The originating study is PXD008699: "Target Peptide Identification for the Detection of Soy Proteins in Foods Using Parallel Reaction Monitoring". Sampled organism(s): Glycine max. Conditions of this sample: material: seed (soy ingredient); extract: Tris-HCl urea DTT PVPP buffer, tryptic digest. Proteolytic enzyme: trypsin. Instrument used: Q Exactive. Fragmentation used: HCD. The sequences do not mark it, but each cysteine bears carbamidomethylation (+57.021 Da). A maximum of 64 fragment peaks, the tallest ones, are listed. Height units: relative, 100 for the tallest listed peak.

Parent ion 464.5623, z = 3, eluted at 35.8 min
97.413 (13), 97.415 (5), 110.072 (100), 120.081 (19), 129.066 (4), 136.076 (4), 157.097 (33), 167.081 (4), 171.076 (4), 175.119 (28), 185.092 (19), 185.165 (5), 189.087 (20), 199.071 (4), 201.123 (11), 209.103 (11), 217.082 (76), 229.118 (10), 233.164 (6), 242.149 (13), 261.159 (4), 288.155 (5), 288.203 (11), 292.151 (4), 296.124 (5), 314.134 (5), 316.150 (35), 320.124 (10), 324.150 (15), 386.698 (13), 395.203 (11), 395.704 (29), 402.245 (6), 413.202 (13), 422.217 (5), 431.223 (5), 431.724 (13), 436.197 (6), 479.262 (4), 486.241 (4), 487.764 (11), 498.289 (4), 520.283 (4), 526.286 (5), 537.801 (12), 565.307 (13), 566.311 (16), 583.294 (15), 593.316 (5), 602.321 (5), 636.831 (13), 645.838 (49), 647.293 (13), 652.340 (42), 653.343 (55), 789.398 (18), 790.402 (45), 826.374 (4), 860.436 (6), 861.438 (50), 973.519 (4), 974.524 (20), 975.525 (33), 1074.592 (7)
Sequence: GAIIFGDAPNNM(ox)R, 0.90
Theoretical neutral mass: 1390.6663 Da | Error: -0.9 ppm | Bond coverage: 5 of 12 | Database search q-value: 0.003 | Protein: Basic 7S globulin (BG, P13917) | Position in protein: 218-230 | Protein's organism: Glycine max
Ion assignments:
- y1, 175.119
- y3, 436.197
- y5, 647.293
- y5++, 324.150
- b2, 129.066
- b3, 242.149
- y4-CH4SO, 486.241
- y5-CH4SO, 583.294
- y5-CH4SO++, 292.151
- y8-CH4SO, 826.374
- imm F, 120.081